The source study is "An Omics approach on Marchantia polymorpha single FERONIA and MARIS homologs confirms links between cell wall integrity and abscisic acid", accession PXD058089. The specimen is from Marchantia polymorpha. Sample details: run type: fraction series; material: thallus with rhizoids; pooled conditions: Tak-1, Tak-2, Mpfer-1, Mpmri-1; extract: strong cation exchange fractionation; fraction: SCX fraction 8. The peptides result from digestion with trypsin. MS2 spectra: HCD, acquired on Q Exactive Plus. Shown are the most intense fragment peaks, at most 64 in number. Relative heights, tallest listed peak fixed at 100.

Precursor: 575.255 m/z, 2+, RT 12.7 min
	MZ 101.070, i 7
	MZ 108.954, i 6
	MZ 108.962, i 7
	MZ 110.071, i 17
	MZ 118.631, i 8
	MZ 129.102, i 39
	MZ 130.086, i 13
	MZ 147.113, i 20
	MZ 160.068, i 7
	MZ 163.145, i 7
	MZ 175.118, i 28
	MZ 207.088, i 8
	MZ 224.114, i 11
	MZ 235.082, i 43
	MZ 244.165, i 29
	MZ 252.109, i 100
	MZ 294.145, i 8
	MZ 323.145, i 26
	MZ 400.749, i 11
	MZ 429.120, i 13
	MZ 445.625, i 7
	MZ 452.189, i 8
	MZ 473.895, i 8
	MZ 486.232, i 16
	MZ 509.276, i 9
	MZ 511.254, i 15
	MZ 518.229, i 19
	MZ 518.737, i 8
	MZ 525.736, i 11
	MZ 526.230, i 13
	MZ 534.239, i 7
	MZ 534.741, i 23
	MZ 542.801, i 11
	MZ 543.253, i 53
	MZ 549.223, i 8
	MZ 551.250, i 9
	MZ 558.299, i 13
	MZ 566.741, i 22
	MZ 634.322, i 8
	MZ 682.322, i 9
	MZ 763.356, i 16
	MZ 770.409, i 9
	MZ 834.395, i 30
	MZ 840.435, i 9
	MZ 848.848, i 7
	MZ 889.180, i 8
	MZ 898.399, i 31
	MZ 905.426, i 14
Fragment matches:
| m/z | ion |
|---|---|
| 147.113 | y1 |
| 294.145 | y2 |
| 898.399 | y8 |
| 518.229 | y9^2+ |
| 252.109 | b2 |
| 323.145 | b3 |
| 452.189 | b4 |
| 551.250 | b5 |
| 129.102 | y1-H2O |
| 130.086 | y1-NH3 |
| 634.322 | y6-CH4SO |
| 834.395 | y8-CH4SO |
| 486.232 | y9-CH4SO^2+ |
| 235.082 | b2-NH3 |
| 534.239 | b5-NH3 |
| 224.114 | a2 |
| 543.253 | precursor-CH4SO^2+ |
| 566.741 | precursor-NH3^2+ |
| 110.071 | imm H |
Match: NHAEVSM(ox)AM(ox)K, very high
PTMs: oxidation on M7 and oxidation on M9
Share of listed intensity explained: 59%
Bonds covered: 7 of 9
Source protein: oligopeptidase A (AXG93_4079s1310, A0A176VT97)
Species: Marchantia polymorpha
Residues the ladder does not order: S6-A8